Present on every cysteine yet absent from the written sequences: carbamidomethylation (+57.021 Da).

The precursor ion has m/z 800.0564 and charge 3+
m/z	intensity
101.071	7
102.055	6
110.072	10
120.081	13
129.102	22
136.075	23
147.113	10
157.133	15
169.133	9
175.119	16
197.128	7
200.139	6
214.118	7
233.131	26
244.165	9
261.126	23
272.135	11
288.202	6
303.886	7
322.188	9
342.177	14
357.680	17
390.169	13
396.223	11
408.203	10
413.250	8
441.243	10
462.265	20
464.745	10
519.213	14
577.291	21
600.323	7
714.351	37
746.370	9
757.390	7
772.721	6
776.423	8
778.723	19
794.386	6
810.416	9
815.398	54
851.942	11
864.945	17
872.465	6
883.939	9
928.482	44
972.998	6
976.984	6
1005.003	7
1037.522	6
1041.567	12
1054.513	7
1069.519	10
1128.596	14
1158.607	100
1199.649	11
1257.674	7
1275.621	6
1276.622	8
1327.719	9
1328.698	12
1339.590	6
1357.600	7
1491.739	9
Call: M[Oxidation]LEEIM[Oxidation]KYEASILTHDSSIR (99%)
Modifications: oxidation on M1 and oxidation on M6 | Chemical formula: C102H168N26O36S2 | Monoisotopic mass: 2397.1556 Da | Explained intensity: 57% | Protein: Fibrinogen gamma chain (FGG, P02679) | Location: 115-134 | Stretches of unproven order: M1-L2, Y8-E9
Annotated peaks:
imm E	102.055
imm H	110.072
imm Y	136.075
y(1)+	175.119
b(2)-CH4SO+	197.128
a(2)+	233.131
b(2)+	261.126
y(2)+	288.202
y(6)++	357.680
b(3)+	390.169
y(7)++	408.203
y(4)+	462.265
y(8)++	464.745
b(4)+	519.213
y(5)+	577.291
y(11)++	600.323
y(6)+	714.351
y(13)++	746.370
precursor-CH4SO+++	778.723
precursor-NH3+++	794.386
y(14)++	810.416
y(7)+	815.398
y(15)-CH4SO++	851.942
y(15)++	883.939
y(8)+	928.482
y(17)-CH4SO++	972.998
y(17)++	1005.003
y(18)-CH4SO++	1037.522
y(9)+	1041.567
y(18)++	1069.519
y(10)+	1128.596
b(11)-H2O+	1339.590
b(11)+	1357.600
y(13)+	1491.739

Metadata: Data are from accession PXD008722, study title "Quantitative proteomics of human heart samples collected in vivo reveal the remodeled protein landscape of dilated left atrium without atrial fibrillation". The specimen is from Homo sapiens. For digestion, trypsin was used. Instrument used: Q Exactive. Fragmentation used: HCD.